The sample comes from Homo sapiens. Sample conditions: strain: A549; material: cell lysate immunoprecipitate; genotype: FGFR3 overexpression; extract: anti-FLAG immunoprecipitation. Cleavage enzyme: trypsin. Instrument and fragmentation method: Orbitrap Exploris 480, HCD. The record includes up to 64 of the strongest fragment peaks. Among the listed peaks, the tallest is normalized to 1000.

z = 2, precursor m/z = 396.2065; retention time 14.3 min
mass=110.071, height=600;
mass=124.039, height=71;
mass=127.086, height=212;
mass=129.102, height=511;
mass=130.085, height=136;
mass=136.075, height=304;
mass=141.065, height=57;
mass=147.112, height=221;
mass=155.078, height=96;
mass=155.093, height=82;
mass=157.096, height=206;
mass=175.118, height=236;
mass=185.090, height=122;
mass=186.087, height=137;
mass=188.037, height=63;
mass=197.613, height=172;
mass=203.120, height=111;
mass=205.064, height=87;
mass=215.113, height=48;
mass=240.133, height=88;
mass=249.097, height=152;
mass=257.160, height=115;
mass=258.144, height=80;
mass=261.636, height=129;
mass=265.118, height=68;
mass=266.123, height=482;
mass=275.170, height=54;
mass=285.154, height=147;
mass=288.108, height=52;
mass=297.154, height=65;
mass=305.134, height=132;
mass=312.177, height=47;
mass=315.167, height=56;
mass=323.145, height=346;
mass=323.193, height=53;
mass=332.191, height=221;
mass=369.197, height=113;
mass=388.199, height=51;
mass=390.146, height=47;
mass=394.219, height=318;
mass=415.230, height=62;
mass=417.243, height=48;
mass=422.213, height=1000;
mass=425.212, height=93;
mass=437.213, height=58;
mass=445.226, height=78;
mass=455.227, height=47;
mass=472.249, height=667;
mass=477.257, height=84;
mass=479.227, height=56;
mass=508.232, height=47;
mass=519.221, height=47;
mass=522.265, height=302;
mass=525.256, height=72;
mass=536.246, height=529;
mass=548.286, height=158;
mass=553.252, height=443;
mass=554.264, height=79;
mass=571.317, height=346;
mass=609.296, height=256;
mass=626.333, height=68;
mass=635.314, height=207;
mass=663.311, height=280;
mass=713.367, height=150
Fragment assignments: 129.102 (y1-H2O); 130.085 (y1-NH3); 147.112 (y1); 185.090 (b4-NH3^2); 257.160 (y2-H2O); 258.144 (y2-NH3); 275.170 (y2); 297.154 (b3-H2O); 315.167 (b3); 388.199 (y3-H2O); 663.311 (y6)
Putative peptide: KGEAMQK
Match probability: 90%
Alternatives: none
PTMs: none
Chemical formula: C32H58N10O11S
Theoretical neutral mass: 790.4007 Da
Cleavages seen: 4 of 6
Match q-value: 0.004
Protein's organism: Homo sapiens
Order not shown by the fragments: G2-E3, A4-M5